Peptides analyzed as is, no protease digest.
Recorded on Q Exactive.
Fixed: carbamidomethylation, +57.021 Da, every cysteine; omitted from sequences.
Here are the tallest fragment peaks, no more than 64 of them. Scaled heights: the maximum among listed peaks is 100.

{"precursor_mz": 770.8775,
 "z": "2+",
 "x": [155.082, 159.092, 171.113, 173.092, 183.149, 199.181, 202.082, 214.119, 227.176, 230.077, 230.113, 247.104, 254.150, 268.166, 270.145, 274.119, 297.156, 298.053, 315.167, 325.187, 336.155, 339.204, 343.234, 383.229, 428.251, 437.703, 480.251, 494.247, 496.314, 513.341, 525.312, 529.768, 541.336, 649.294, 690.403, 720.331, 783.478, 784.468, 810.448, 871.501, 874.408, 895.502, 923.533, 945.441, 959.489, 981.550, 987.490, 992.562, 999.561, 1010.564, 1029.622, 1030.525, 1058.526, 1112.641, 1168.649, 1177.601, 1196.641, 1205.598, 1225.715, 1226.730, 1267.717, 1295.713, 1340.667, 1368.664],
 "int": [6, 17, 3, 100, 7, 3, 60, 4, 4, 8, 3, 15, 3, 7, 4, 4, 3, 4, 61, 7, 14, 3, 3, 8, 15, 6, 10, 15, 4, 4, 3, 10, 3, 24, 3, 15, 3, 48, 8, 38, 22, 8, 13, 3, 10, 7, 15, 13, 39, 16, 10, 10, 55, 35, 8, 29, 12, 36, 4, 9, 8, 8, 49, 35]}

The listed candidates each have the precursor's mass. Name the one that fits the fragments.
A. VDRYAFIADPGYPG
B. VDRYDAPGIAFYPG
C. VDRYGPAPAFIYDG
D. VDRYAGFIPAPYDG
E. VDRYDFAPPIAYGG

VDRYDAPGIAFYPG, choice B. b and y ions that find a matching peak: 4 for A, 12 for B, 0 for C, 0 for D and 2 for E.

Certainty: 0.99
Peak annotations: 155.08 [y2-H2O] | 173.09 [y2] | 268.17 [internal PGI] | 336.16 [y3] | 339.20 [internal APGI] | 437.70 [b8^2] | 494.25 [b9^2] | 529.77 [b10^2] | 649.29 [b5] | 720.33 [b6] | 874.41 [b8] | 959.49 [a9] | 987.49 [b9] | 1030.53 [a10] | 1058.53 [b10] | 1177.60 [a11] | 1205.60 [b11] | 1340.67 [a12] | 1368.66 [b12]